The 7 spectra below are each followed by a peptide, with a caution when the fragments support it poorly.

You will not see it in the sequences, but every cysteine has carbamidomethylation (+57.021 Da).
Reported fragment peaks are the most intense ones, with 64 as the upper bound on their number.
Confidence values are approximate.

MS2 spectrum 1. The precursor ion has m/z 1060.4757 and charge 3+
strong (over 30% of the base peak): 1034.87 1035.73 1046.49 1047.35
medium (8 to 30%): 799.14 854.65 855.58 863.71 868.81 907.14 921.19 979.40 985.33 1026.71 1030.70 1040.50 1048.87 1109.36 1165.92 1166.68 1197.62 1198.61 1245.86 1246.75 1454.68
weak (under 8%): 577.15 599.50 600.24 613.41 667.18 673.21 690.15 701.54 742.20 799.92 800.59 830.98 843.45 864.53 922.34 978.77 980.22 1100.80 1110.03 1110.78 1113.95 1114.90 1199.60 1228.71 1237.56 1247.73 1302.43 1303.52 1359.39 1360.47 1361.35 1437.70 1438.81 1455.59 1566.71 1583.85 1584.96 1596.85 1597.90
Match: (carb)-SDSEDICLFTKDEPNSTPEKTEQFYR - more likely than not
Annotated peaks:
613.41 y4
843.45 y6 +TE
1197.62 y9 +PEK
599.50 y9^2+
1596.85 y13
799.14 y13^2+
863.71 y14^2+ +E
921.19 y15^2+ +D
985.33 y16^2+ +K
1035.73 y17^2+ +T
1109.36 y18^2+ +F
1165.92 y19^2+ +L
1245.86 y20^2+ +C
868.81 y21^3+ +I
907.14 y22^3+ +D
577.15 b5
690.15 b6 +I
1454.68 b12
1583.85 b13 +E
1040.50 b18^2+
854.65 y14-H2O^2+
1026.71 y17-H2O^2+
1198.61 y9 isotope
1455.59 b12 isotope
1584.96 b13 isotope
1597.90 y13 isotope

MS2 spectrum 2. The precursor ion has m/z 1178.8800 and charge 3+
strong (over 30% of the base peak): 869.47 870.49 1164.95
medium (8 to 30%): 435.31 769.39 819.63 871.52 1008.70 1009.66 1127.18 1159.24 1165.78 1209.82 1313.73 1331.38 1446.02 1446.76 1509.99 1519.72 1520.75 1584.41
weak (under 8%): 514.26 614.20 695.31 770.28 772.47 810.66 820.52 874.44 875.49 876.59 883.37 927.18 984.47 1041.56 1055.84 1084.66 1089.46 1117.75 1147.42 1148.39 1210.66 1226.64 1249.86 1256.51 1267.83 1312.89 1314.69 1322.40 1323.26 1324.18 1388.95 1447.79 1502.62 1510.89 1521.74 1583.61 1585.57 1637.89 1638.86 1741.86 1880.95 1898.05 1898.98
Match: (carb)-LNVFKNDQDTWDYTNPNLSGQGDPGSNPNKR - more likely than not
Annotated peaks:
514.26 y4
772.47 y7 +GSN
869.47 y8 +P
435.31 y8^2+
1041.56 y10 +GD
1226.64 y12 +GQ
1313.73 y13 +S
1637.89 y16 +PNL
819.63 y16^2+
876.59 y17^2+ +N
927.18 y18^2+ +T
1008.70 y19^2+ +Y
1159.24 y21^2+ +WD
1209.82 y22^2+ +T
1331.38 y24^2+ +QD
1388.95 y25^2+ +D
1446.02 y26^2+ +N
1509.99 y27^2+ +K
1583.61 y28^2+ +F
1127.18 y30^3+ +NV
874.44 b7
1117.75 b9 +QD
1519.72 b12 +TWD
1898.05 b15 +YTN
1880.95 b15-NH3
870.49 y8 isotope
1314.69 y13 isotope
1520.75 b12 isotope
1638.86 y16 isotope
1898.98 b15 isotope

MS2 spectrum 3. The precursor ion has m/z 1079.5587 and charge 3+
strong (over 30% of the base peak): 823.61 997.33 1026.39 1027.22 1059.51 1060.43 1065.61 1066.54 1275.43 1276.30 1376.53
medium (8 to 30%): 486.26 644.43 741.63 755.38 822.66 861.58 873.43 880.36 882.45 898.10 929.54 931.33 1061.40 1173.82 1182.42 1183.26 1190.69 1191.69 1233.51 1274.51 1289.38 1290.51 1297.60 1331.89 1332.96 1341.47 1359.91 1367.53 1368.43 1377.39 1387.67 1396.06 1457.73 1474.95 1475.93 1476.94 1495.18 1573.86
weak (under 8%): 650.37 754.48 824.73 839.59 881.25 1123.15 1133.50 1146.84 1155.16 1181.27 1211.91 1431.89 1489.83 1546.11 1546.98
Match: QKVEGTEPTTAFNLFVGNLNFNK(carb)SAPELK - less likely
Annotated peaks:
486.26 y4
644.43 y6 +SA
929.54 y8 +NK(carb)
1190.69 y10 +NF
1474.95 y13 +GNL
1573.86 y14 +V
650.37 y17^3+ +NLF
1233.51 y22^2+
822.66 y22^3+
882.45 b16^2+
1211.91 b22^2+
1376.53 b25^2+ +K(carb)SA
1457.73 y13-NH3
754.48 b7-H2O
755.38 b7-NH3
823.61 b15-H2O^2+
1331.89 b24-H2O^2+
1297.60 b23^2+ or y23^2+
1191.69 y10 isotope
1475.93 y13 isotope

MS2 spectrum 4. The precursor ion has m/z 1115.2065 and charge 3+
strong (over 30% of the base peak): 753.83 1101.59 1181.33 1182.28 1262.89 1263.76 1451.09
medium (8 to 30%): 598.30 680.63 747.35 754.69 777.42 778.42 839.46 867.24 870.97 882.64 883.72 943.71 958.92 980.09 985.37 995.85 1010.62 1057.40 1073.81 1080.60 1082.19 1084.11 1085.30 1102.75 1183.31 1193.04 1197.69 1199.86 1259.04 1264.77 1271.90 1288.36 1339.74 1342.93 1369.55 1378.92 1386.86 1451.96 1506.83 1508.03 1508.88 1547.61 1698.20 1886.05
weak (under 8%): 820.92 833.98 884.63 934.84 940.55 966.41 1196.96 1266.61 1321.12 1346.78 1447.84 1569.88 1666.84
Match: (carb)-TGNKYNVYPTYDFACPIVDSIEGVTHALR - less likely
Annotated peaks:
882.64 y8
1197.69 y11 +DSI
1506.83 y14 +PIV
753.83 y14^2+
1666.84 y15 +C
833.98 y15^2+
1082.19 y19^2+
1181.33 y21^2+ +PT
1262.89 y22^2+ +Y
1369.55 y24^2+ +NV
1451.09 y25^2+ +Y
1080.60 b9
839.46 b14^2+
1057.40 b28^3+
966.41 b8-NH3
958.92 b16-H2O^2+
995.85 b26^3+ or y9

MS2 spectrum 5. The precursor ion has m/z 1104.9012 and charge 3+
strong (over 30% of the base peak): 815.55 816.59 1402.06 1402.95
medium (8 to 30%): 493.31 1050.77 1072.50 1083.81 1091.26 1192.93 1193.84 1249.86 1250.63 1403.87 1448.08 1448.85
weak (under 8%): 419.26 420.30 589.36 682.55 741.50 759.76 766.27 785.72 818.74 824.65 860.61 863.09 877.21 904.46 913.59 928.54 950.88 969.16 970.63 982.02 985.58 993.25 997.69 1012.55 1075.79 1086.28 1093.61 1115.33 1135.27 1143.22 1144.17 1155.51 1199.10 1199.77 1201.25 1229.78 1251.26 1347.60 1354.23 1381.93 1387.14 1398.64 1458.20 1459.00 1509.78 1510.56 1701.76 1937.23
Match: (carb)-GPVTIPYPLFQSHVEDLYVEGLPEGIPFR - less likely
Annotated peaks:
419.26 y3 +PFR
589.36 y5 +GI
815.55 y7 +PE
928.54 y8 +L
1402.06 y24^2+
1458.20 y25^2+ +I
969.16 b17^2+
1050.77 b18^2+ +Y
1192.93 b21^2+ +VEG
1249.86 b22^2+ +L
1448.08 b26^2+
1091.26 b19-H2O^2+
493.31 b5-H2O or y9^2+

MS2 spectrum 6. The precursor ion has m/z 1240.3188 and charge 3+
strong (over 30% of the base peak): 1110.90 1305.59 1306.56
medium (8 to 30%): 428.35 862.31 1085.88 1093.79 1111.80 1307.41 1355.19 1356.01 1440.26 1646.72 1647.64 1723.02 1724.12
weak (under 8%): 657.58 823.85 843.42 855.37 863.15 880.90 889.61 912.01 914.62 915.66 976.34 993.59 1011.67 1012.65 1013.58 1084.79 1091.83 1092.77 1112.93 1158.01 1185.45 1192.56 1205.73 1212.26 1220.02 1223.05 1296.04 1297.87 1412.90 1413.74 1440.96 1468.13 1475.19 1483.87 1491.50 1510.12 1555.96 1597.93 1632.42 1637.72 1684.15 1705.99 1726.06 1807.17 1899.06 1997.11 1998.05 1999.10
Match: not identified

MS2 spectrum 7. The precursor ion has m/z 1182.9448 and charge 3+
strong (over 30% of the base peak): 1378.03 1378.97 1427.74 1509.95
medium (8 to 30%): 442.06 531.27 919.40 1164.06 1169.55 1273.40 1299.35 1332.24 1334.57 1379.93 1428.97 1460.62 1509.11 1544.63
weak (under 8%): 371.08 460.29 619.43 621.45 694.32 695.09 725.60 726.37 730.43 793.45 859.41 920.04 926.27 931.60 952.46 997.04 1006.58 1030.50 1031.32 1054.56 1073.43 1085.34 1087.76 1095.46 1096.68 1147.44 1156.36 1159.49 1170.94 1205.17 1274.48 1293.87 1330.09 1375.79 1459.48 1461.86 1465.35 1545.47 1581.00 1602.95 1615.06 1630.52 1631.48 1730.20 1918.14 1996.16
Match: (carb)-MITAAYVPLPTYHNLFPDSMTATQLLVPSRR - less likely
Annotated peaks:
621.45 y11^2+
730.43 y13^2+ +SM
1378.03 y24^2+
1427.74 y25^2+ +V
1509.11 y26^2+ +Y
1544.63 y27^2+ +A
1630.52 y29^2+ +TA
460.29 b4
531.27 b5 +A
694.32 b6 +Y
793.45 b7 +V
371.08 b3-H2O
442.06 b4-H2O

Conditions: The study covers Homo sapiens and Mus musculus. enzyme=trypsin. Fragment masses are of low resolution, good to about 0.5 m/z.